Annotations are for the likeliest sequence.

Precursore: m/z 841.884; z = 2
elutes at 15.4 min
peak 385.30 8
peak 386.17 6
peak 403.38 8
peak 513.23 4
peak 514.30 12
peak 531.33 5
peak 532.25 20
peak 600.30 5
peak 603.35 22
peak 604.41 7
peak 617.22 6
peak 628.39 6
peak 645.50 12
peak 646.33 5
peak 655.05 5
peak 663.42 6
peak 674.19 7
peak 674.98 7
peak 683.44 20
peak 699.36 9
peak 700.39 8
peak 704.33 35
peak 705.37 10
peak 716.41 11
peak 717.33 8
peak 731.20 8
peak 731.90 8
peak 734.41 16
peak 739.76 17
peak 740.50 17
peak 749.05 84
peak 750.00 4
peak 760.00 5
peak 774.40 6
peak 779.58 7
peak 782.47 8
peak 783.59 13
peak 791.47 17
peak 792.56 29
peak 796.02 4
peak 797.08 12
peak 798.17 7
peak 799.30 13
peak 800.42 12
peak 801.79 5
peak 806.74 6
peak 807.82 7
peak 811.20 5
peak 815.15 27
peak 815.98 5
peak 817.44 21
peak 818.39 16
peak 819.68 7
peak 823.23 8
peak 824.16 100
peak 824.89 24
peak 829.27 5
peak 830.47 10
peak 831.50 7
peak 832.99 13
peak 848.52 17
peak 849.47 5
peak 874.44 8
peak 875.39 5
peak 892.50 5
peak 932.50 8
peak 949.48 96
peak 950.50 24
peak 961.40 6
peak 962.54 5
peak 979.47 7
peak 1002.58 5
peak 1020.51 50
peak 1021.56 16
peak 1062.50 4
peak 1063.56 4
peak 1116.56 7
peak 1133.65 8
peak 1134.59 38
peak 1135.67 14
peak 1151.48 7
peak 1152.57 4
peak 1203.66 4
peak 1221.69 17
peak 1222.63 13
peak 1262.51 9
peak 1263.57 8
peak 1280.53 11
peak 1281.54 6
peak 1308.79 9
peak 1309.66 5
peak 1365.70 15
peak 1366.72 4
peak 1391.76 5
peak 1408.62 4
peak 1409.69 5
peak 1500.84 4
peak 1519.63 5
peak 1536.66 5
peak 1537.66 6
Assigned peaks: 403.38 y(3) | 532.25 y(4) | 603.35 y(5) | 704.33 y(6) | 791.47 y(7) | 848.52 y(8) | 949.48 y(9) | 1020.51 y(10) | 1134.59 y(11) | 1221.69 y(12) | 1308.79 y(13) | 1365.70 y(14) | 683.44 y(14)++ | 749.05 y(15)++ | 792.56 y(16)++ | 663.42 b(7) | 734.41 b(8) | 892.50 b(10) | 979.47 b(11) | 1151.48 b(13) | 1280.53 b(14) | 1408.62 b(15) | 1536.66 b(16) | 385.30 y(3)-H2O | 514.30 y(4)-H2O | 774.40 y(7)-NH3 | 830.47 y(8)-H2O | 932.50 y(9)-NH3 | 1002.58 y(10)-H2O | 1116.56 y(11)-H2O | 1203.66 y(12)-H2O | 783.59 y(16)-H2O++ | 531.33 b(6)-H2O | 716.41 b(8)-H2O | 817.44 b(9)-H2O | 874.44 b(10)-H2O | 961.40 b(11)-H2O | 1062.50 b(12)-H2O | 1262.51 b(14)-H2O | 1519.63 b(16)-NH3 | 832.99 p-H2O++ | 604.41 y(5) M+1 | 705.37 y(6) M+1 | 849.47 y(8) M+1 | 950.50 y(9) M+1 | 1021.56 y(10) M+1 | 1135.67 y(11) M+1 | 1152.57 b(13) M+1 | 1222.63 y(12) M+1 | 1281.54 b(14) M+1 | 1309.66 y(13) M+1 | 1366.72 y(14) M+1 | 1409.69 b(15) M+1
Plausible peptides: {"VSMGSSNATGSTAEQQK": "confident, 99%"}
PTMs: none; Cleavages seen: 16 of 16; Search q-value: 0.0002

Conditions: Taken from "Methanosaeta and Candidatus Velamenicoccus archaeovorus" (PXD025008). Experimental condition: run type: fraction series; organism: Methanosaeta and Candidatus Velamenicoccus archaeovorus (enrichment culture); material: cells; medium: methanogenic medium with limonene as carbon source; extract: 10 000 S pellet (10kS cells); fraction: gel slice 02. Proteins were cut into peptides with trypsin. Run on LTQ Orbitrap Velos, fragmented with CID. The fragment scans are low resolution (about ±0.5 m/z).